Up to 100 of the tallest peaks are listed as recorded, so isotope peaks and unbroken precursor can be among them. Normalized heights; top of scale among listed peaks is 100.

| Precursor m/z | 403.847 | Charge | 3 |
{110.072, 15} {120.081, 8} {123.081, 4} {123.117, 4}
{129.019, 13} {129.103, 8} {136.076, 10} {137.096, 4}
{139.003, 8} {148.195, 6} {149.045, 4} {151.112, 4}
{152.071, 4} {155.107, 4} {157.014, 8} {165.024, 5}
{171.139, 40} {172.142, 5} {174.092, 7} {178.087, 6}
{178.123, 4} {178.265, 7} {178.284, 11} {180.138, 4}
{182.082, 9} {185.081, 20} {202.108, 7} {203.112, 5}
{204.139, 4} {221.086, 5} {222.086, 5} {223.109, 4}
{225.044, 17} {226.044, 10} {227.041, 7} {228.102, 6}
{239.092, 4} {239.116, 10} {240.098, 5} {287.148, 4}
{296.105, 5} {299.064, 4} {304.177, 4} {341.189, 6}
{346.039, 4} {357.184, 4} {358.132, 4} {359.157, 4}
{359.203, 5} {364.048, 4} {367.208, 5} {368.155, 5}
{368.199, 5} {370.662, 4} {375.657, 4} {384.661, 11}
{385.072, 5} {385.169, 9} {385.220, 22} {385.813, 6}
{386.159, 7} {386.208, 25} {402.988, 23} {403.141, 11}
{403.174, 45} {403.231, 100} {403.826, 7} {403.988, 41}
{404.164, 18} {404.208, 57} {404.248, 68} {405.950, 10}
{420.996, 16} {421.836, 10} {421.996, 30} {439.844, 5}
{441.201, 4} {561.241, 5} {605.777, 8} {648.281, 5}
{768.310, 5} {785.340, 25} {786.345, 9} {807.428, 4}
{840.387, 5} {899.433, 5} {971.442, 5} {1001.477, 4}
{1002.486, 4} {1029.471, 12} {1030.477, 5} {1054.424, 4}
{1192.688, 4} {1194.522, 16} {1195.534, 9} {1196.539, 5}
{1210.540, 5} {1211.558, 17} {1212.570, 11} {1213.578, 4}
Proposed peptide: HTMSSSHLFY
Certainty: 0.90
Theoretical neutral mass: 1208.5284 Da | Protein match: Insulin-like growth factor 1 (IGF1, P05019) | Position in protein: 25-34 | Organism: Homo sapiens | Order not shown by the fragments: H1-T2
Identified fragments: 110.072 (imm(H)), 120.081 (imm(F)), 136.076 (imm(Y)), 182.082 (y1), 239.116 (b2), 375.657 (b7-H2O^2), 384.661 (b7^2), 441.201 (b8^2), 561.241 (c5), 648.281 (c6), 768.310 (b7), 785.340 (c7), 786.345 (c7 isotope), 840.387 (y7), 971.442 (y8)

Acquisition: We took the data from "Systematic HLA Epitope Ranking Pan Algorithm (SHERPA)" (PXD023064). The sample material stems from Homo sapiens. No protease step here; the peptides were measured undigested. Run on Orbitrap Fusion Lumos, fragmented with EThcD.